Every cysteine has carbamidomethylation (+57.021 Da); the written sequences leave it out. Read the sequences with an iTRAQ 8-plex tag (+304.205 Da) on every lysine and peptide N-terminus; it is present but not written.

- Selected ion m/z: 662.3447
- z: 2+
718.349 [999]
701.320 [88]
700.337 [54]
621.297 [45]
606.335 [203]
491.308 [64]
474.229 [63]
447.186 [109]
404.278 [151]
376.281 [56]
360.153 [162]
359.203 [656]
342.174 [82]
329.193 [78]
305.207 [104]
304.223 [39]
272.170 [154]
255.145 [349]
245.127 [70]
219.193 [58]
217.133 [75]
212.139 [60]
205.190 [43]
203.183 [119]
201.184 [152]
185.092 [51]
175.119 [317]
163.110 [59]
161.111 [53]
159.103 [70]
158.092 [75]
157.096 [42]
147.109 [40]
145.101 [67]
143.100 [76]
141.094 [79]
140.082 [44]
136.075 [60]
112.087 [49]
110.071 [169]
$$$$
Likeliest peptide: VSDPFDSPR
Confidence: very high, 99%
Competing matches: none
Chemical formula: C51[13C]7H90N15[15N]O19
Monoisotopic mass: 1322.6773 Da
Share of listed intensity explained: 76%
Precursor neutral mass: 1322.675 Da
Assigned peaks:
* 112.09 = Imm-R-NH3
* 157.10 = internal-SP-CO
* 158.09 = y1-NH3+
* 175.12 = y1+
* 185.09 = internal-SP
* 217.13 = internal-PF-CO
* 245.13 = internal-PF
* 255.15 = y2-NH3+
* 272.17 = y2+
* 305.21 = cleaved tag
* 342.17 = y3-NH3+
* 359.20 = y3+
* 360.15 = internal-DPF
* 376.28 = a1+
* 404.28 = b1+
* 447.19 = internal-SDPF
* 474.23 = y4+
* 491.31 = b2+
* 606.34 = b3+
* 621.30 = y5+
* 700.34 = y6-H2O+
* 701.32 = y6-NH3+
* 718.35 = y6+

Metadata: Source species: Phaeodactylum tricornutum. The sample: material: cells; fraction: fraction 2. What were the spectra measured on? LTQ Orbitrap Velos.